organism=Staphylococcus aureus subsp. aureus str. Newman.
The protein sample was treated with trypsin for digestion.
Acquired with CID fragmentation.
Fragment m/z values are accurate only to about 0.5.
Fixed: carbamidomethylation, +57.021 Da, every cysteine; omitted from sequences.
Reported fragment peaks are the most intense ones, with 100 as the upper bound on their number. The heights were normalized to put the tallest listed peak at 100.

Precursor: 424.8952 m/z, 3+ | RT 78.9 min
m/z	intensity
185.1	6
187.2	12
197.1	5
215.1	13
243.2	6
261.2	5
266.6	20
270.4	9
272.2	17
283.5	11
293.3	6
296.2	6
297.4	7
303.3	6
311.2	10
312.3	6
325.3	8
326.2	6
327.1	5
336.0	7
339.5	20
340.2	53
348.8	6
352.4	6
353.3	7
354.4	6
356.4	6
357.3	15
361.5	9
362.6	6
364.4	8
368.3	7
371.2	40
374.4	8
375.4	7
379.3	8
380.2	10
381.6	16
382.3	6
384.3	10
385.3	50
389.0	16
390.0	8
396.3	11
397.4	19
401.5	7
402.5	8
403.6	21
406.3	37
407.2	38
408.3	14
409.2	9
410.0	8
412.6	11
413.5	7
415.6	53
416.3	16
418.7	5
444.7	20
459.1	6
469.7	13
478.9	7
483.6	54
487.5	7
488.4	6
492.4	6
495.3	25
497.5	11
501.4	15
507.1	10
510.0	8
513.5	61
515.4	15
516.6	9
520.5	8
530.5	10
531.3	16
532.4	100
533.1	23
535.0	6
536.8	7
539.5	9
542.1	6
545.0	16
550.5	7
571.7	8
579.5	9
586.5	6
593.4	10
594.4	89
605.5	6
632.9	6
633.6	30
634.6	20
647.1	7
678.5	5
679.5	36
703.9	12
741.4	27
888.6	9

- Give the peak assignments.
  185.1 is y1 +R(+10) | 272.2 is y2 +S | 385.3 is y3 +L | 532.4 is y4 +F | 679.5 is y5 +F | 340.2 is y5 2+ | 495.3 is b4 | 594.4 is b5 +V | 741.4 is b6 +F | 371.2 is b6 2+ | 888.6 is b7 +F | 501.4 is b8 2+ +L | 545.0 is b9 2+ +S | 368.3 is y3-NH3 | 515.4 is y4-NH3

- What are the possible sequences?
  K(+8)DDQVFFLSR(+10) 99%

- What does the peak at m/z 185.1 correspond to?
  The signal at m/z 185.1 corresponds to y1, namely the last residue (R), charge 1+.

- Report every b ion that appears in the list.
  b4, b5, b6, b7, b8 and b9.